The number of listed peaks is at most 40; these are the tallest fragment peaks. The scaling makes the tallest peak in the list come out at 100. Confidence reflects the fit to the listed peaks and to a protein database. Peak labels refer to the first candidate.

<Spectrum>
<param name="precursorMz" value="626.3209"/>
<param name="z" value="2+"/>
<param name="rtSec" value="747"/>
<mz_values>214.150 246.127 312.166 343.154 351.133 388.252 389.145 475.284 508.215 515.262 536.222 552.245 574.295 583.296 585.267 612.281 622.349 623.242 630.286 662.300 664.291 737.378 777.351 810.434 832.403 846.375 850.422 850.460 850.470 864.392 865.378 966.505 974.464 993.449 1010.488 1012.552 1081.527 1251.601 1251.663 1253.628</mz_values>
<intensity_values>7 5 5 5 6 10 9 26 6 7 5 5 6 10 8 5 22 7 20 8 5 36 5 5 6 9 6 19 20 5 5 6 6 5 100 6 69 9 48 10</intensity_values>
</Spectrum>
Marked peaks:
ion	m/z
y3 +LQK	388.25
y4 +S	475.28
y5 +F	622.35
y6 +D	737.38
y7 +L	850.47
y8 +C(cam)	1010.49
y9 +A	1081.53
b4	515.26
b5 +D	630.29
b6 +F	777.35
b7 +S	864.39
b5-H2O	612.28
b7-H2O	846.38
a2	214.15
internal-C(cam)LD	389.15
Hits: {"(cam)-IAC(cam)LDFSLQK": "85%", "none of these": "15%"}
PTMs: carbamidomethylation on the N-terminus and carbamidomethylation on C3 | Precursor error: -4.5 ppm | Share of listed intensity explained: 62% | Bond coverage: 7 of 9 | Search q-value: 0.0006 | Source protein: T-complex protein 1 subunit alpha (Tcp1, P11983) | Organism: Mus musculus | Observed mass: 1250.627 Da | Order taken from the database: L8-K10

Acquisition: Organism of origin: Mus musculus. Peptides were generated by digestion with trypsin.